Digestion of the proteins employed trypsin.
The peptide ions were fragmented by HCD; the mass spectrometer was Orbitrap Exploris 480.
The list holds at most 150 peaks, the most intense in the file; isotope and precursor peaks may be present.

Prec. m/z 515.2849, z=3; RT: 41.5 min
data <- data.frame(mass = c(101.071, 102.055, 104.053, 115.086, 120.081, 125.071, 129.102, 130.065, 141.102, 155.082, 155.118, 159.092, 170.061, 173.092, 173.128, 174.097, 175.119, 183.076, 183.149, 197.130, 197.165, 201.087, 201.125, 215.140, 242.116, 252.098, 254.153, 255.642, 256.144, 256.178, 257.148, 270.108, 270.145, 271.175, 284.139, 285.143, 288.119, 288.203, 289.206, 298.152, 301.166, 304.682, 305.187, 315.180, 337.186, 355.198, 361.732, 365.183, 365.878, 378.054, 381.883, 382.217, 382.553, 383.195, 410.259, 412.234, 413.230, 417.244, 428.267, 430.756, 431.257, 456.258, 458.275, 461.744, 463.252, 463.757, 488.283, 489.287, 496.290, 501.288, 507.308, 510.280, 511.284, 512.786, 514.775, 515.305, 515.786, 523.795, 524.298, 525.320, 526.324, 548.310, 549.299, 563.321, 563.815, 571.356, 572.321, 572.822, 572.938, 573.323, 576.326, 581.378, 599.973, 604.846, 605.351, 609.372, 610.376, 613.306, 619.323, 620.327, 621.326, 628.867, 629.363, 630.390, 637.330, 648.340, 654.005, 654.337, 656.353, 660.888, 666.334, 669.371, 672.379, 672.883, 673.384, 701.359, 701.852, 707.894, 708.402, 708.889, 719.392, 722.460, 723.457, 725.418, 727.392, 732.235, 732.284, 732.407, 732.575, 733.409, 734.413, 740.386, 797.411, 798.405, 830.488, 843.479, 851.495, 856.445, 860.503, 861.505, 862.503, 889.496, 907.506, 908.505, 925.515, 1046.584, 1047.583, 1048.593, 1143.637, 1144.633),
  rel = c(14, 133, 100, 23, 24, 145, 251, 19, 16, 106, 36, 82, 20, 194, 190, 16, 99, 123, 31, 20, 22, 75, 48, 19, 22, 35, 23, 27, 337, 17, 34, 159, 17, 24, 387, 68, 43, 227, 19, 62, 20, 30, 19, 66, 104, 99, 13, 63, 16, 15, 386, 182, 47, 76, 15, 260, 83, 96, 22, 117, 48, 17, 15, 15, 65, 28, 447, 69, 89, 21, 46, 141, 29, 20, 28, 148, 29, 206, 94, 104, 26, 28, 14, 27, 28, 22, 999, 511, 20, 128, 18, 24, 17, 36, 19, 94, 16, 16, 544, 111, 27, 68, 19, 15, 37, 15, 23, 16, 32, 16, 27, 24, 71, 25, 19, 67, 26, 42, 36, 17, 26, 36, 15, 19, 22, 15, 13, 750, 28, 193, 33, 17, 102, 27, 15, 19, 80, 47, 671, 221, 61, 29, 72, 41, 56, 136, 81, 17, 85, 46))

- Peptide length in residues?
  Length: 13 residues.

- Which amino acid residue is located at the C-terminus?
  R (arginine).

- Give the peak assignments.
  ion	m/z
y1 +R	175.119
y2 +L	288.203
y3 +E	417.244
y4 +A	488.283
y5 +M	619.323
y6 +L	732.407
y7 +K	860.503
y7++	430.756
y8 +W	1046.584
y8++	523.795
y9 +P	1143.637
y9++	572.321
y10++ +L	628.867
y11++ +S	672.379
y12++ +A	707.894
b2 +EA	201.087
b3 +S	288.119
b8	925.515
y2-NH3	271.175
y7-NH3	843.479
y9-H2O++	563.321
b2-H2O	183.076
b3-H2O	270.108
b4-H2O	383.195
b8-H2O	907.506
a1	102.055
a2	173.092
internal-SL-CO	173.128
internal-SL	201.125
internal-PW-CO	256.144
internal-PW	284.139
internal-WK	315.180
internal-PWK	412.234
internal-WKL	428.267
internal-LPWK	525.320
internal-PWKLMA	727.392
M immonium	104.053
W immonium	159.092
a2 iso1	174.097
internal-PW-CO iso1	257.148
internal-PW iso1	285.143
y2 iso1	289.206
y7++ iso1	431.257
y4 iso1	489.287
y8++ iso1	524.298
internal-LPWK iso1	526.324
y9++ iso1	572.822
y9++ iso2	573.323
y5 iso1	620.327
y5 iso2	621.326
y10++ iso1	629.363
y11++ iso1	672.883
y11++ iso2	673.384
y12++ iso1	708.402
y6 iso1	733.409
y6 iso2	734.413
y7 iso1	861.505
y7 iso2	862.503
b8-H2O iso1	908.505
y8 iso1	1047.583
y8 iso2	1048.593
y9 iso1	1144.633

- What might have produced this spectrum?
  EASLPWKLMAELR (very strong)
Likely interfering peptide: RPELLLELAVKGMVPHTR (4+), giving b4 496.290, y4 510.280, b5 609.372, b6 722.460, y6 740.386, y7 797.411, b7 851.495